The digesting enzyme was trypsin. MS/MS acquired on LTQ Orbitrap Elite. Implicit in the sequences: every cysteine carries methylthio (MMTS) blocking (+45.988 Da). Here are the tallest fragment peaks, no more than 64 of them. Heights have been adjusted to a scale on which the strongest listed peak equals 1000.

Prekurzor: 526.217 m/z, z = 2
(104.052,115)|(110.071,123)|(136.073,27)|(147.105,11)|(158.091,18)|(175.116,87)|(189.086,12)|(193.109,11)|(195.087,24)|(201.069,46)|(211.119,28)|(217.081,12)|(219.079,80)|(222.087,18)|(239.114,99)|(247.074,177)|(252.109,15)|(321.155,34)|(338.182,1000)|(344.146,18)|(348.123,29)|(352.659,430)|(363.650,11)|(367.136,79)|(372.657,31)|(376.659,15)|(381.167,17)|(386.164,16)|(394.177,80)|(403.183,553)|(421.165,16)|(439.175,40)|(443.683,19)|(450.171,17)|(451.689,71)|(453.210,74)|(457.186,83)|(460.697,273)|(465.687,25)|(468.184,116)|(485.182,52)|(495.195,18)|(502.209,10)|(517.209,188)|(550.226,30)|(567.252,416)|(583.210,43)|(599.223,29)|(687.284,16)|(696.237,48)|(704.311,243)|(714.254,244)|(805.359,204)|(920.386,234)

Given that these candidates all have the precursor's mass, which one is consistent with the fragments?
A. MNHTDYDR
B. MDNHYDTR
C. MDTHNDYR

Option: C; peptide: MDTHNDYR.

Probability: 0.99
Peak labels:
immonium M 104.052
immonium H 110.071
immonium Y 136.073
y(1)-NH3 158.091
internal DT-CO 189.086
internal TH-CO 211.119
internal DT 217.081
a(2) 219.079
internal TH 239.114
b(2) 247.074
internal HN 252.109
y(2)-NH3 321.155
y(2) 338.182
y(5)-NH3^2 344.146
b(3) 348.123
y(5)^2 352.659
internal HND 367.136
y(6)-H2O^2 394.177
y(6)^2 403.183
y(7)-H2O^2 451.689
y(3) 453.210
a(4) 457.186
y(7)^2 460.697
internal DTHN 468.184
b(4) 485.182
precursor-H2O^2 517.209
y(4)-NH3 550.226
y(4) 567.252
b(5) 599.223
y(5)-NH3 687.284
b(6)-H2O 696.237
y(5) 704.311
b(6) 714.254
y(6) 805.359
y(7) 920.386